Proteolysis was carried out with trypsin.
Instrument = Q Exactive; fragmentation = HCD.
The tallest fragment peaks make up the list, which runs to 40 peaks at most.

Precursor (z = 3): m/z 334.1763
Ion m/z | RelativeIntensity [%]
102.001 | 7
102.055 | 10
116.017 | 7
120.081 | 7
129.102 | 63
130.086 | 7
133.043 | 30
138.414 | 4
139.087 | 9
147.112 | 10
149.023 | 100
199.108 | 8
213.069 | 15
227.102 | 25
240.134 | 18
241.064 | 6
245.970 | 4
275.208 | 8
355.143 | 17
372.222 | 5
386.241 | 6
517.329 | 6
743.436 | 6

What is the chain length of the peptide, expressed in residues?
8 residues.

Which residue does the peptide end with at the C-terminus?
Lysine (K)

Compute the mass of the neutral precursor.
(m/z − 1.00728) × 3 = 999.507 Da.

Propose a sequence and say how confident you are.
C[Carbamidomethyl]PPELEKK (very strong, 99%)

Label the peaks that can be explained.
102.055 → immonium E
129.102 → y1-H2O
130.086 → y1-NH3
133.043 → a1
147.112 → y1
275.208 → y2
355.143 → b3
372.222 → y6^2
386.241 → y3-H2O
517.329 → y4
743.436 → y6

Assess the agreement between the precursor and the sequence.
That is an error of +1.2 ppm, since the calculated m/z is 334.1759.